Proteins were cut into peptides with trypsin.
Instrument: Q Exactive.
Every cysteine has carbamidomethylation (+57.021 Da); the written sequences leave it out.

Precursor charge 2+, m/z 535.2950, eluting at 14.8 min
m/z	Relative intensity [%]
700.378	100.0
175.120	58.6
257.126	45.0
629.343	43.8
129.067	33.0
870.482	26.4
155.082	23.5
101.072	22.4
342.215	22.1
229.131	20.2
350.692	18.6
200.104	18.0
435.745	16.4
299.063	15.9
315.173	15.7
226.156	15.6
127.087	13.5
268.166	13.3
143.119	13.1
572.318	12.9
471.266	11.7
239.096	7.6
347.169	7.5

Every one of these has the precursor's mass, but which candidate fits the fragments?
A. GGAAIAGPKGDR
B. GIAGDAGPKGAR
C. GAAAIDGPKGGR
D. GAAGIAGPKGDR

Option D: GAAGIAGPKGDR.

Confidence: confident, 99%
Assigned peaks:
700.378	y7
175.120	y1
257.126	b4
629.343	y6
129.067	b2
870.482	y9
155.082	internal GP
101.072	a2
229.131	a4
350.692	y7 2+
200.104	b3
435.745	y9 2+
315.173	y6 2+
226.156	internal PK
127.087	internal GP-CO
572.318	y5
471.266	y10 2+
347.169	y3